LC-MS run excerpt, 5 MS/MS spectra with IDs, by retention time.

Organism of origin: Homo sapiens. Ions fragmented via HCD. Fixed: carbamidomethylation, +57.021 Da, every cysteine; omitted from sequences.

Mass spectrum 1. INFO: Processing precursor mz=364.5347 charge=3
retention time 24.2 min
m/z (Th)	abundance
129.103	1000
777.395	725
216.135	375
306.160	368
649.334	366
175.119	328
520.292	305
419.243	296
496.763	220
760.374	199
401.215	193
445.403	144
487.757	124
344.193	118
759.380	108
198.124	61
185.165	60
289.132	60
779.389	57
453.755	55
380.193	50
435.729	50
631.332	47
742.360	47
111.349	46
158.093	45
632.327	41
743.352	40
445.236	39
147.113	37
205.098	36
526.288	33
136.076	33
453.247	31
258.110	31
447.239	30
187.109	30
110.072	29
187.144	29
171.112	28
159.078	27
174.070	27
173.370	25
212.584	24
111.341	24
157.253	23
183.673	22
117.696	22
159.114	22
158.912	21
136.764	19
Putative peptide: VSKQETIMR [99%]
Molecular formula: C45H82N14O15S
Cleavages seen: 8 of 8
Protein's organism: Homo sapiens
Order taken from the database: none
Peak identities: [(158.093, "y1-NH3"), (159.114, "a2"), (175.119, "y1"), (187.109, "b2"), (198.124, "int(SK-H2O)"), (216.135, "int(SK)"), (258.110, "int(QE)"), (289.132, "y2-NH3"), (306.160, "y2"), (344.193, "int(SKQ)"), (380.193, "y6-H2O^2"), (419.243, "y3"), (453.247, "y7^2"), (487.757, "y8-H2O^2"), (496.763, "y8^2"), (520.292, "y4"), (649.334, "y5"), (759.380, "y6-H2O"), (760.374, "y6-NH3"), (777.395, "y6")]

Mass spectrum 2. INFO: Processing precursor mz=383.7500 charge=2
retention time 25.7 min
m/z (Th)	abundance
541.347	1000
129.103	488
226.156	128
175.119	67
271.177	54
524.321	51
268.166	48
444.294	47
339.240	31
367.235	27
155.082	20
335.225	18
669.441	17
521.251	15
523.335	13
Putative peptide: PKPGLVR [99%]
Molecular formula: C35H63N11O8
Cleavages seen: 4 of 6
Protein's organism: Homo sapiens
Order taken from the database: G4-V6
Peak identities: [(155.082, "int(PG)"), (175.119, "y1"), (226.156, "b2"), (268.166, "int(PGL)"), (271.177, "y5^2"), (335.225, "y6^2"), (367.235, "int(PGLV)"), (444.294, "y4"), (524.321, "y5-NH3"), (541.347, "y5"), (669.441, "y6")]

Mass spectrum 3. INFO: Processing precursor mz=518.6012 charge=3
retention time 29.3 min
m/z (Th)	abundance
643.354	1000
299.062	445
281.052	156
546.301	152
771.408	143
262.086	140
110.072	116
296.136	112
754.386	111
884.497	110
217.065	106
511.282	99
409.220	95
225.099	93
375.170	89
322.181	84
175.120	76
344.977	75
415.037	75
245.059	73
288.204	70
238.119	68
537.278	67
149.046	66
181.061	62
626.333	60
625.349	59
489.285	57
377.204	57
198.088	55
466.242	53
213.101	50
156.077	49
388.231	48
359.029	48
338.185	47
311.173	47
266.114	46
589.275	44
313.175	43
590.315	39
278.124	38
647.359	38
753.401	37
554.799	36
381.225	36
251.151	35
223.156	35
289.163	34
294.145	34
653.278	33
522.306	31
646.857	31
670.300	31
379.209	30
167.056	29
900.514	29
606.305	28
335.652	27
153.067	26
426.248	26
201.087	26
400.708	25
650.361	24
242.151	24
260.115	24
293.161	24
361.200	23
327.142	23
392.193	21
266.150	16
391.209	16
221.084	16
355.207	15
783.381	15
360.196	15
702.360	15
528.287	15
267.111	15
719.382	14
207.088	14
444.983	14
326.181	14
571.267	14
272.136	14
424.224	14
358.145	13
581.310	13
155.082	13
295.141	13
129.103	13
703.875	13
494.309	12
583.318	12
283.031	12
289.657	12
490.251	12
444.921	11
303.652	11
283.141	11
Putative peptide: M[Oxidation]NLASHIQPGTVNR [99%]
Molecular formula: C64H108N22O21S
Cleavages seen: 13 of 13
Protein's organism: Homo sapiens
Order taken from the database: none
Peak identities: [(110.072, "immonium H"), (155.082, "int(PG)"), (175.120, "y1"), (198.088, "b2-CH4SO"), (207.088, "int(SH-H2O)"), (223.156, "int(HI-CO)"), (225.099, "int(SH)"), (242.151, "int(IQ)"), (245.059, "b2-NH3"), (251.151, "int(HI)"), (262.086, "b2"), (272.136, "y2-NH3"), (278.124, "int(ASH-H2O)"), (283.141, "int(QPG)"), (289.163, "y2"), (296.136, "int(ASH)"), (311.173, "b3-CH4SO"), (313.175, "y6-H2O^2"), (322.181, "y6^2"), (327.142, "b6-NH3^2"), (335.652, "b6^2"), (338.185, "int(SHI)"), (358.145, "b3-NH3"), (375.170, "b3"), (377.204, "y7-H2O^2"), (379.209, "int(HIQ)"), (388.231, "y3"), (392.193, "b7^2"), (409.220, "int(LASH)"), (466.242, "int(SHIQ)"), (489.285, "y4"), (511.282, "y9^2"), (528.287, "y5-H2O"), (546.301, "y5"), (554.799, "y10^2"), (581.310, "y11-H2O^2"), (590.315, "y11^2"), (606.305, "b6-CH4SO"), (625.349, "y6-H2O"), (626.333, "y6-NH3"), (643.354, "y6"), (646.857, "y12^2"), (647.359, "y12^2 M+1"), (653.278, "b6-NH3"), (670.300, "b6"), (703.875, "y13^2"), (719.382, "b7-CH4SO"), (753.401, "y7-H2O"), (754.386, "y7-NH3"), (771.408, "y7"), (783.381, "b7"), (884.497, "y8")]

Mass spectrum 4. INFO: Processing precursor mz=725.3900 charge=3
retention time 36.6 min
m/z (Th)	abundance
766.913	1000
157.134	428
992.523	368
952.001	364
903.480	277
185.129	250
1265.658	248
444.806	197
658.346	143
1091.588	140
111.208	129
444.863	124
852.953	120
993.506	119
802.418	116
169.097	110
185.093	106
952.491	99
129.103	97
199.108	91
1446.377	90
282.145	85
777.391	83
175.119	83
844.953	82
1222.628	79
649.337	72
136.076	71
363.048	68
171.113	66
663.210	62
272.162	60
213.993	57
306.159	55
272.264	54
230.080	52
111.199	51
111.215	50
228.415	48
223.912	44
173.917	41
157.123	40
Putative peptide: ALSPTTAPAVSSVSKQETIMR [99%]
Molecular formula: C92H160N26O32S
Cleavages seen: 13 of 20
Protein's organism: Homo sapiens
Order taken from the database: A1-L2, P8-V10, S14-K15, E17-I19
Peak identities: [(157.134, "a2"), (169.097, "int(AP)"), (171.113, "int(AV)"), (175.119, "y1"), (185.093, "int(SP)"), (185.129, "b2"), (199.108, "int(PT)"), (272.162, "b3"), (306.159, "y2"), (649.337, "y5"), (766.913, "y14^2"), (777.391, "y6"), (802.418, "y15^2"), (852.953, "y16^2"), (903.480, "y17^2"), (952.001, "y18^2"), (992.523, "y8"), (1091.588, "y9"), (1265.658, "y11")]

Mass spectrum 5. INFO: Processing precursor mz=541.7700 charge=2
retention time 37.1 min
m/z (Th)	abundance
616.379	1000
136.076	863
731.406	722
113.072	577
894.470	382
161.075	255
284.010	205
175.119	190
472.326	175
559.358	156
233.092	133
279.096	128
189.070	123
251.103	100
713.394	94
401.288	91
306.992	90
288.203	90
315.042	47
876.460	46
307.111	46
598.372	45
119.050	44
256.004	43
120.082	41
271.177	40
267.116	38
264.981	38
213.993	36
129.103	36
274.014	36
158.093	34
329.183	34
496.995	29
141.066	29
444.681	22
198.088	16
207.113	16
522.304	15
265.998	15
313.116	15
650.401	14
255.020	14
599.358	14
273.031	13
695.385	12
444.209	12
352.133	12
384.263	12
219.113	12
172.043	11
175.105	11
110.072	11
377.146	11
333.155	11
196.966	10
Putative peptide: GMYDGSALIR [99%]
Molecular formula: C46H75N13O15S
Cleavages seen: 8 of 9
Protein's organism: Homo sapiens
Order taken from the database: G1-M2
Peak identities: [(136.076, "immonium Y"), (158.093, "y1-NH3"), (161.075, "a2"), (175.119, "y1"), (189.070, "b2"), (251.103, "int(YD-CO)"), (271.177, "y2-NH3"), (279.096, "int(YD)"), (288.203, "y2"), (329.183, "int(GSAL)"), (352.133, "b3"), (384.263, "y3-NH3"), (401.288, "y3"), (472.326, "y4"), (559.358, "y5"), (598.372, "y6-H2O"), (599.358, "y6-NH3"), (616.379, "y6"), (713.394, "y7-H2O"), (731.406, "y7"), (876.460, "y8-H2O"), (894.470, "y8")]